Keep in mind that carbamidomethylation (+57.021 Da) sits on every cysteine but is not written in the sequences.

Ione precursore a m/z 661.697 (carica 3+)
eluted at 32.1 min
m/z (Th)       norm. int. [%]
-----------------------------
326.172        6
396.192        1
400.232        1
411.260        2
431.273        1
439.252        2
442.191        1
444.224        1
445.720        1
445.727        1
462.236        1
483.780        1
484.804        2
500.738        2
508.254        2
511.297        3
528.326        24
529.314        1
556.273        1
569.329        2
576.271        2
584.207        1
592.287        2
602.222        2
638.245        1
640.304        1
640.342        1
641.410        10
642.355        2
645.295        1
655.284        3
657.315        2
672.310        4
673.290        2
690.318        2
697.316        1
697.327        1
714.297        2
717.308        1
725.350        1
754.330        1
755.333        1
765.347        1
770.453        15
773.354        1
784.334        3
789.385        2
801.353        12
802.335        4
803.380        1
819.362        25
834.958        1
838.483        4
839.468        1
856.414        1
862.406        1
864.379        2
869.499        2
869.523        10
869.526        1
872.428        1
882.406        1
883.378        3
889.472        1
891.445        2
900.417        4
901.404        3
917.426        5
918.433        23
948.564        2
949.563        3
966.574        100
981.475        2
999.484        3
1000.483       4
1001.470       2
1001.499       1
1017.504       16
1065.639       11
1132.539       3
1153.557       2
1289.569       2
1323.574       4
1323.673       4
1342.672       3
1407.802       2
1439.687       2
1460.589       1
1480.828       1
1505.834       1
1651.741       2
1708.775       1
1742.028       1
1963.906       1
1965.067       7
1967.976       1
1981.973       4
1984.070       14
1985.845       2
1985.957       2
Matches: {"EGKFNNEVVPVEIPQRK": "99%"}
Mods: none
Chemical formula: C88H143N25O27
Theoretical neutral mass: 1982.0585 Da
Cleavages seen: 12 of 16
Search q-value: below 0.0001
Observed mass: 1982.069 Da
Annotated peaks: y3 431.273 | y4 528.326 | y5 641.410 | y6 770.453 | y7 869.523 | y8 966.574 | y9 1065.639 | y12 1407.802 | y14 2+ 834.958 | b4 462.236 | b6 690.318 | b7 819.362 | b8 918.433 | b9 1017.504 | b12 1342.672 | y4-NH3 511.297 | y8-H2O 948.564 | b4-H2O 444.224 | b6-H2O 672.310 | b6-NH3 673.290 | b7-H2O 801.353 | b7-NH3 802.335 | b8-H2O 900.417 | b8-NH3 901.404 | b9-H2O 999.484 | b9-NH3 1000.483 | b9-NH3 2+ 500.738 | internal PVE 326.172 | y8-H2O 13C 949.563

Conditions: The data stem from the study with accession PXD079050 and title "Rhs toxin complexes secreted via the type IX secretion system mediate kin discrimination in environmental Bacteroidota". Material from Chryseobacterium nematophagum was analysed. Sample details: material: culture supernatant (secreted proteins); time: overnight culture; extract: TCA precipitation. The digestion used trypsin. Measured on timsTOF HT.